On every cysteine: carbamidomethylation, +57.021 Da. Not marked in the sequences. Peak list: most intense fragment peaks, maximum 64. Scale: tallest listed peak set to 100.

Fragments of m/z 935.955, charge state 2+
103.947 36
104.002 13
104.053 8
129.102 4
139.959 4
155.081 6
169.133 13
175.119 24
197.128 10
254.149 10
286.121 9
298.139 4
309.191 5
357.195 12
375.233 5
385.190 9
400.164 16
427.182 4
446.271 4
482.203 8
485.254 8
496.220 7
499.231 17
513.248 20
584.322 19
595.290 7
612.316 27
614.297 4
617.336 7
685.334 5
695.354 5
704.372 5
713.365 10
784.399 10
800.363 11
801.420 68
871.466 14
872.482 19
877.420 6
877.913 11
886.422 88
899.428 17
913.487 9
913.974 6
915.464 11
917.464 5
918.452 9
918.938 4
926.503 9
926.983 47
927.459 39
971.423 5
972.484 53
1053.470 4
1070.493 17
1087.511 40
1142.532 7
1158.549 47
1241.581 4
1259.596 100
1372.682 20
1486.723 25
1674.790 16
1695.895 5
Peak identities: 104.053 (Imm-M); 155.081 (int. PG); 169.133 (a2); 175.119 (y1); 197.128 (b2); 254.149 (b3); 286.121 (int. PGM); 357.195 (a4); 375.233 (y3); 385.190 (b4); 400.164 (int. PGMN); 446.271 (y4); 482.203 (b5-NH3); 499.231 (b5); 513.248 (int. PGMNI); 584.322 (a6); 595.290 (b6-NH3); 612.316 (b6); 614.297 (int. PGMNIT); 617.336 (y6); 695.354 (b7-H2O); 704.372 (y7); 713.365 (b7); 784.399 (b8); 801.420 (y8); 877.420 (y18-H2O++); 877.913 (y18-NH3++); 886.422 (y18++); 899.428 (b9); 915.464 (y9); 972.484 (y10); 1053.470 (b11-NH3); 1070.493 (b11); 1087.511 (y11); 1158.549 (y12); 1241.581 (y13-H2O); 1259.596 (y13); 1372.682 (y14); 1486.723 (y15); 1674.790 (y17)
Sequence: VPGMNITADGNPSGNATVR
Conf.: firm
PTMs: none | Molecular formula: C76H127N25O28S | Calculated mass: 1869.9003 Da | Intensity explained: 74% | Bond coverage: 16 of 18 | Observed mass: 1869.895 Da

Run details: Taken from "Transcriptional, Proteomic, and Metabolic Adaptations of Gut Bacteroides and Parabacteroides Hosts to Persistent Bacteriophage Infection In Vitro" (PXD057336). Digested with trypsin. Data were collected with HCD fragmentation on Orbitrap Exploris 480.